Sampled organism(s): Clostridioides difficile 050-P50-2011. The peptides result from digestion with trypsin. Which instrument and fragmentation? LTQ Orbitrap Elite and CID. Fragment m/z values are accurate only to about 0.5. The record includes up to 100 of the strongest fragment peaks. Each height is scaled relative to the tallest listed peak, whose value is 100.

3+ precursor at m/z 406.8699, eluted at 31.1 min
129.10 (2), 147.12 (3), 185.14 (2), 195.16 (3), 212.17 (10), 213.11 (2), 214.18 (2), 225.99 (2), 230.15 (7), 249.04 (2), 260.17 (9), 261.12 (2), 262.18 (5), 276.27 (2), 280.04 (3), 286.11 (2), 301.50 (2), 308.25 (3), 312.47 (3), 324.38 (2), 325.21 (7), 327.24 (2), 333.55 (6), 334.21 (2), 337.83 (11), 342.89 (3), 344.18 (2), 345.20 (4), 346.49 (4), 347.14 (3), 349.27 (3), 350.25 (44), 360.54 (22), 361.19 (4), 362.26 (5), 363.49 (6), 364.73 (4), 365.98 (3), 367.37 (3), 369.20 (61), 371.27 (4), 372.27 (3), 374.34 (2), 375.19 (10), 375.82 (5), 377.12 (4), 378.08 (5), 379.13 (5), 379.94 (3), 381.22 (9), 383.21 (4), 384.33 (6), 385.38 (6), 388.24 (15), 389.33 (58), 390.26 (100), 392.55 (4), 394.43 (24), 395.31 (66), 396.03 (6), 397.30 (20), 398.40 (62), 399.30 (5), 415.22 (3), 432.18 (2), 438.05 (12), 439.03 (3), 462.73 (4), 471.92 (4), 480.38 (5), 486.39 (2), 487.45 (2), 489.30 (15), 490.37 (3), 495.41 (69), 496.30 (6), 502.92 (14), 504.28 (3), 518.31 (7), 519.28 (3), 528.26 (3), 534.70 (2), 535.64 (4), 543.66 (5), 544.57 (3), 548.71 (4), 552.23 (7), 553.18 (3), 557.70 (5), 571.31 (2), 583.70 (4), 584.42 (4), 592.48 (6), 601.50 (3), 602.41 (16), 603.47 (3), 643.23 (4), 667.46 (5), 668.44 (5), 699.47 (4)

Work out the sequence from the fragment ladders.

Precursor m/z 406.8699, charge 3+, neutral mass 1217.588 Da.

y ladder, starting at 19.018 for water plus a proton, read from the C-terminus:
y1 147.12: +128.10 = K/Q
y2 260.17: +113.05 = L/I
y3 389.33: +129.16 = E
y4 518.31: +128.98 = E
Mass difference, last y ion to MH+: 700.29 = a stretch that the mass alone does not identify

b series (read from the N-terminus; start 1.007, a proton):
b2 230.15: +229.14 = maybe D + N, or K/Q + T; order not shown
b3 345.20: +115.05 = D
b4 432.18: +86.98 = S

From b 432.18, y 518.31 and the neutral mass: 269.11 = maybe L/I + R; order not shown

Partial sequence: <gap 229.14>DS<gap 269.11>EEL(K/Q). I and L are not distinguished.

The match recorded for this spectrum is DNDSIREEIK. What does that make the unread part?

229.14 = DN (calculated 229.070)
269.11 = IR (calculated 269.185)
Peptide mass: 1217.589 Da (calculated).

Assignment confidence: 99%
Annotated peaks:
147.12  y1+
212.17  b2-H2O+
230.15  b2+
260.17  y2+
337.83  y5++
345.20  b3+
389.33  y3+
394.43  y6++
432.18  b4+
438.05  y7++
495.41  y8++
518.31  y4+